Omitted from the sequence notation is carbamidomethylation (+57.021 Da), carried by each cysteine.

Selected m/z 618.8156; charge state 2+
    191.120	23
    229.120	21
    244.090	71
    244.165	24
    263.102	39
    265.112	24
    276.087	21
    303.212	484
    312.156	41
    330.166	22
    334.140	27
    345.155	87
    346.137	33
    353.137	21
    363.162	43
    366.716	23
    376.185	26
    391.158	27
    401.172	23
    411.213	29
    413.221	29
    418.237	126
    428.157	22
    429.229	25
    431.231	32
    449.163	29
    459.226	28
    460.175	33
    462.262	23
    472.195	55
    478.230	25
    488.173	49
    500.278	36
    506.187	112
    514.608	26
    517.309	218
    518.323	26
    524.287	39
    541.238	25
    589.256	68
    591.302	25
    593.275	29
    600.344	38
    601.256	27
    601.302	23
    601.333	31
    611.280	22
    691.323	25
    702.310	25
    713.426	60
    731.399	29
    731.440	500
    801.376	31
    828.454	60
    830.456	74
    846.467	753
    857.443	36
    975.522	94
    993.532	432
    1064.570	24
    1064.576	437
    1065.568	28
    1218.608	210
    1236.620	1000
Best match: GDAFDLTVDKR - 99%
Modified residues: none
Mass error: +1.6 ppm
Share of listed intensity explained: 79%
Backbone bonds with an ion: 7 of 10
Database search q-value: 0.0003
From protein: Autotransporter protein (CCNA_00290, A0A0H3C5K7)
Protein positions: 971-981
Organism: Caulobacter vibrioides
Measured neutral mass: 1235.617 Da
Order not fixed by the main ion series: G1-D2, L6-T7, K10-R11
Fragment ions: [(229.120, "int. DL"), (244.090, "b3"), (263.102, "int. FD"), (303.212, "y2"), (312.156, "int. DLT-H2O"), (330.166, "int. DLT"), (334.140, "int. DAF"), (363.162, "a4"), (376.185, "int. FDL"), (391.158, "b4"), (418.237, "y3"), (449.163, "int. DAFD"), (488.173, "b5-H2O"), (500.278, "y4-NH3"), (506.187, "b5"), (517.309, "y4"), (600.344, "y5-H2O"), (601.256, "b6-H2O"), (601.333, "y5-NH3"), (702.310, "b7-H2O"), (713.426, "y6-H2O"), (731.440, "y6"), (801.376, "b8-H2O"), (828.454, "y7-H2O"), (846.467, "y7"), (975.522, "y8-H2O"), (993.532, "y8"), (1064.576, "y9"), (1236.620, "p")]

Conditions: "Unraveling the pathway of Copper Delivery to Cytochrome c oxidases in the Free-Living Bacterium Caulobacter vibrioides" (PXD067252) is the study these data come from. Taxon: Caulobacter vibrioides NA1000. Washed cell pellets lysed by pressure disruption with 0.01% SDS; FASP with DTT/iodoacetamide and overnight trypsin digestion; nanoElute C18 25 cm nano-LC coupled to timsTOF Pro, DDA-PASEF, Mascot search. Sample details: strain: NA1000; material: whole cells. Protein cleavage by trypsin. Mass spectrometer: timsTOF Pro.